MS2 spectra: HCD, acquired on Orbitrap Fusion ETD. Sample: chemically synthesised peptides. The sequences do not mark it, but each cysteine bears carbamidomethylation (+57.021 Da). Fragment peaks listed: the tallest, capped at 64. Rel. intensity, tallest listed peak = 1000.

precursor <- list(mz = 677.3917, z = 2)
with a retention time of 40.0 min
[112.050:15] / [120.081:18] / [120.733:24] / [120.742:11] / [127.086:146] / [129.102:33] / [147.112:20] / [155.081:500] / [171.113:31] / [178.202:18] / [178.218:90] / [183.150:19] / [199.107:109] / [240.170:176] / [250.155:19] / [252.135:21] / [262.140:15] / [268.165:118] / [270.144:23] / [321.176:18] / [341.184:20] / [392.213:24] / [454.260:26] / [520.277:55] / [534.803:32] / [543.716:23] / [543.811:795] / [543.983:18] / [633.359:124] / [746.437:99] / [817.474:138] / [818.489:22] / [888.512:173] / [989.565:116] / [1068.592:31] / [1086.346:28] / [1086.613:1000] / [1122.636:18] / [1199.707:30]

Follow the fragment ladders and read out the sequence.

The precursor appears at m/z 677.3917 with charge 2+; its neutral mass is 1352.769 Da.

y series, C-terminal residue first, counted from water plus a proton (19.018):
y1 147.112: +128.094 = K
y3 321.176: +174.064 = tentatively S + S
y4 392.213: +71.037 = A
y5 520.277: +128.064 = Q
y6 633.359: +113.082 = L/I
y7 746.437: +113.078 = L/I
y8 817.474: +71.037 = A
y9 888.512: +71.038 = A
y10 989.565: +101.053 = T
y11 1086.613: +97.048 = P
y12 1199.707: +113.094 = L/I
Remainder from the last y ion to MH+: 154.07 = a gap consistent with G + P

For the b series, read from the N-terminus and start from a proton (1.007):
b2 155.081: +154.074 = a gap consistent with G + P
b3 268.165: +113.084 = L/I

Result: [154.074]LPTAALLQA[174.064]K, incomplete where a mass is shown. L = Leu or Ile.

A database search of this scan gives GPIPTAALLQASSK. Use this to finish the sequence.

The gap of 154.074 is GP, calculated 154.074.
The gap of 174.064 is SS, calculated 174.064.
Peptide mass: 1352.766 Da (calculated).

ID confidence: secure, 99%
Peak labels:
  127.09 a2
  129.10 y1-H2O
  147.11 y1
  155.08 b2
  171.11 int. PT-CO
  199.11 int. PT
  240.17 a3
  250.16 b3-H2O
  252.14 int. PTA-H2O
  268.17 b3
  270.14 int. PTA
  321.18 y3
  341.18 int. PTAA
  392.21 y4
  520.28 y5
  534.80 y11-H2O^2+
  543.81 y11^2+
  633.36 y6
  746.44 y7
  817.47 y8
  888.51 y9
  989.57 y10
  1086.61 y11
  1199.71 y12